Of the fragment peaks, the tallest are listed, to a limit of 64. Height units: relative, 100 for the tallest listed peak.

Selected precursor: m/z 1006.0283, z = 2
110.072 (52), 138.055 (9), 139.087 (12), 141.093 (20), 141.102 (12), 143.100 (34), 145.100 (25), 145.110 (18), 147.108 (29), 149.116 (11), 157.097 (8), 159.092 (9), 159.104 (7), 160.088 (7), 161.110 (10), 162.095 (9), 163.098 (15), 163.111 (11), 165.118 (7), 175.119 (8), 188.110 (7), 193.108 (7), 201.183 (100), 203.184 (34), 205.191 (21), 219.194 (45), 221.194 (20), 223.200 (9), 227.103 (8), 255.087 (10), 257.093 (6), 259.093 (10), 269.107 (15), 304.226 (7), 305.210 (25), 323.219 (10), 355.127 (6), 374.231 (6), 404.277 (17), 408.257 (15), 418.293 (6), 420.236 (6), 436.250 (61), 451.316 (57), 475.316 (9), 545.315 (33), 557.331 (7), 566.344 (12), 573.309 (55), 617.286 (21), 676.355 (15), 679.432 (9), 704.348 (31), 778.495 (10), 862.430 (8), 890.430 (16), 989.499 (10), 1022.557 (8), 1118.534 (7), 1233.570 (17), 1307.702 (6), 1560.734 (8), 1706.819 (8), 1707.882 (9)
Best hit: (itraq8)-MHMWVEDVLDK(itraq8), probability 99%
Modifications: an iTRAQ 8-plex tag on the N-terminus and an iTRAQ 8-plex tag on K11; Mass error: -5.4 ppm; Explained intensity: 44%; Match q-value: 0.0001; From protein: Prenylcysteine oxidase 1 (PCYOX1, Q9UHG3); Location: 152-162; Neutral mass: 2010.042 Da
Peak annotations: 436.250: b1 | 451.316: y1 | 573.309: b2 | 110.072: imm(H) | 545.315: a2 | 704.348: b3 | 305.210: whole tag | 617.286: b7++ | 1233.570: b7 | 890.430: b4 | 408.257: a1 | 269.107: int(HM) | 676.355: a3 | 566.344: y2 | 989.499: b5 | 778.495: y4 | 159.092: imm(W) | 679.432: y3 | 1022.557: y6 | 1560.734: b10 | 862.430: a4 | 1118.534: b6 | 1307.702: y8

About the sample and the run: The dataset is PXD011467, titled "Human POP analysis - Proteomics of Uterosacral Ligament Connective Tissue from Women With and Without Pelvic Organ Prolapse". Sample organism: Homo sapiens. Sample details: material: uterosacral ligament connective tissue. Proteins were cut into peptides with trypsin. Instrument = Q Exactive.